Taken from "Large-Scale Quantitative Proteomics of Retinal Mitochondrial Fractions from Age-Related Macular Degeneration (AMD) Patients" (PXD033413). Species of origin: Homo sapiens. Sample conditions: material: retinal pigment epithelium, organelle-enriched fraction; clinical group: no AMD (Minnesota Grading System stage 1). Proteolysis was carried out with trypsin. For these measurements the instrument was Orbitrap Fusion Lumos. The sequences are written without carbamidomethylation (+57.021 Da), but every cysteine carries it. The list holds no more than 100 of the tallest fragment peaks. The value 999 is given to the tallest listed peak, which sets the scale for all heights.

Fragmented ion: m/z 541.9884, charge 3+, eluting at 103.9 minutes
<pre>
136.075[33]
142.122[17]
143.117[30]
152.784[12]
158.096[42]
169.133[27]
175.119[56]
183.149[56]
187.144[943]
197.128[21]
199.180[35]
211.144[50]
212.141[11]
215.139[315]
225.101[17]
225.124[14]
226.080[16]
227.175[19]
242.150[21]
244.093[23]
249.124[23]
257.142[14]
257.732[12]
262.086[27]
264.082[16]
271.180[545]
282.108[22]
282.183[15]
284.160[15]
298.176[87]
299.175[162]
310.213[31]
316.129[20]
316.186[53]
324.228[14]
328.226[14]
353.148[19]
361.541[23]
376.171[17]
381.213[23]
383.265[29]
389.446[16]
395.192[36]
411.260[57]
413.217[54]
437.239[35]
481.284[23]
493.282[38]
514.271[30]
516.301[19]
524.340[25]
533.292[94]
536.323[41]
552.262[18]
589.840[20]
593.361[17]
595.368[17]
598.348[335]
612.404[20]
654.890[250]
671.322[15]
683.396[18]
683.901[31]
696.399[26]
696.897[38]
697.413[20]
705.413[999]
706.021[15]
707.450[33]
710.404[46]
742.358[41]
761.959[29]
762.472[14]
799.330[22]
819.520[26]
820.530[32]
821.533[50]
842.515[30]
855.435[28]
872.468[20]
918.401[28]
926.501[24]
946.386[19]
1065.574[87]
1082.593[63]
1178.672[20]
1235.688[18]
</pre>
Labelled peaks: y1 +R = 175.119; y7 = 872.468; y8++ +L = 493.282; y10++ +LP = 598.348; y11++ +L = 654.890; y12++ +T = 705.413; y13++ +L = 761.959; b2 +TL = 215.139; b3 +T = 316.186; y5-NH3 = 671.322; y6-NH3 = 742.358; y7-NH3 = 855.435; y9-NH3 = 1065.574; y9-NH3++ = 533.292; y10-NH3 = 1178.672; y10-NH3++ = 589.840; y12-NH3++ = 696.897; b2-H2O = 197.128; b3-H2O = 298.176; b4-H2O = 411.260; b5-H2O = 524.340; a2 = 187.144; internal-LP-CO = 183.149; internal-LL-CO = 199.180; internal-LP = 211.144; internal-LL = 227.175; internal-LLP = 324.228; internal-LANN = 413.217
Top hit: TLTLLPLLANNRER (prob. 99%)
Protein: S-arrestin (SAG, P10523) | Position in protein: 281-294 | Precursor neutral mass: 1622.943 Da | Stretches of unproven order: L5-P6, L8-E13